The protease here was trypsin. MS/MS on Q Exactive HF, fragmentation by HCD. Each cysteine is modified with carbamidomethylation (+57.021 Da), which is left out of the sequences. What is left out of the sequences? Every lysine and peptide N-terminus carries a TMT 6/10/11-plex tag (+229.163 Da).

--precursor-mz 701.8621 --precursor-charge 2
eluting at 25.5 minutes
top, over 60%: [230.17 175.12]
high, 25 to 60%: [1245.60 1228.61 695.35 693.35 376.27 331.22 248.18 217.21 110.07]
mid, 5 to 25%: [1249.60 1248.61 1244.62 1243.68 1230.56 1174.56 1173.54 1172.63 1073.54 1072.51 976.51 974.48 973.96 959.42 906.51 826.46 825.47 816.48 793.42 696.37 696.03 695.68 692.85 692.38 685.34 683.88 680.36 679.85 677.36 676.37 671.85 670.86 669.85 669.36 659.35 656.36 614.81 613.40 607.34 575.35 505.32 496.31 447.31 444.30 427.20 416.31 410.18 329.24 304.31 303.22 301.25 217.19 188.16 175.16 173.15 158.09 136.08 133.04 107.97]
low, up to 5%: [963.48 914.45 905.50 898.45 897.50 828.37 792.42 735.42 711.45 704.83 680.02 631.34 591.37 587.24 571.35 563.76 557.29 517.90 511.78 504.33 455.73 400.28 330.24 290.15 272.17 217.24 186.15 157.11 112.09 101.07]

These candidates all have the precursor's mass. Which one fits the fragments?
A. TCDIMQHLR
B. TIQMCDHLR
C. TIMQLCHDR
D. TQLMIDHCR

The answer is TIMQLCHDR, option C.

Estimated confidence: 99%
Marked peaks: 101.07 imm. Q, 110.07 imm. H, 112.09 imm. R-NH3, 133.04 imm. C(cam), 157.11 y1-H2O, 158.09 y1-NH3, 175.12 y1, 230.17 tag ion, 290.15 y2, 303.22 a1, 331.22 b1, 410.18 y3-NH3, 416.31 a2, 427.20 y3, 444.30 b2, 557.29 b7^2+, 575.35 b3, 587.24 y4, 614.81 b8^2+, 693.35 p-NH3^2+, 816.48 b5, 828.37 y6, 959.42 y7, 976.51 b6, 1072.51 y8, 1228.61 b8